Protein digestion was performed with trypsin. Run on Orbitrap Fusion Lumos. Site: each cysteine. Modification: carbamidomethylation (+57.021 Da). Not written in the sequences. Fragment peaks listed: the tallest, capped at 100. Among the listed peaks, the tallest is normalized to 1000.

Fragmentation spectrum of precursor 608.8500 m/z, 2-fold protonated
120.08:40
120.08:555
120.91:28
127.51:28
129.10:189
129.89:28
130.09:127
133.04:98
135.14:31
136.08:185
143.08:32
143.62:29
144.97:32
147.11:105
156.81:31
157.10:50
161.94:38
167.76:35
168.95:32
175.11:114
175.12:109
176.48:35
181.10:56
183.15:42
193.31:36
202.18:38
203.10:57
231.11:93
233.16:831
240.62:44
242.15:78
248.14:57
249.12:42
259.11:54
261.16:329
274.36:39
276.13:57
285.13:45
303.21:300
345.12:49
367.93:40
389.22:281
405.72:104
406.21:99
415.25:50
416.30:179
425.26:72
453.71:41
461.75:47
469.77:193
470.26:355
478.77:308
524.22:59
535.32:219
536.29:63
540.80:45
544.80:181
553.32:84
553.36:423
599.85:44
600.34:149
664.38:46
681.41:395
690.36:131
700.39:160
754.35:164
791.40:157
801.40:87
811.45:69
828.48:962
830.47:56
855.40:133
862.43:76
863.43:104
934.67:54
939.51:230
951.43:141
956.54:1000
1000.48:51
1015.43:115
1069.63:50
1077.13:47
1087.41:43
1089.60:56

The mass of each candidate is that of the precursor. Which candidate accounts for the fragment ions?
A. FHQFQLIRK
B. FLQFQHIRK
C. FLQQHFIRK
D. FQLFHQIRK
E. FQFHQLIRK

(B)
For the b and y ions, the match counts are 7 for A, 13 for B, 11 for C, 11 for D and 7 for E.

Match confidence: 99%
Interpreted peaks: {"y7": 956.54, "y6": 828.48, "a2": 233.16, "imm. F": 120.08, "y4": 553.36, "y5": 681.41, "y7-NH3++": 470.26, "b2": 261.16, "y7++": 478.77, "y2": 303.21, "b3": 389.22, "y7-NH3": 939.51, "y8++": 535.32, "y1-H2O": 129.10, "y3": 416.30, "p-NH3++": 600.34, "y1-NH3": 130.09, "y1": 147.11, "b6": 801.40, "int LQ": 242.15, "y6-NH3": 811.45, "int QF": 276.13, "int QF-CO": 248.14, "y8": 1069.63, "y5-NH3": 664.38, "p-H2O++": 599.85}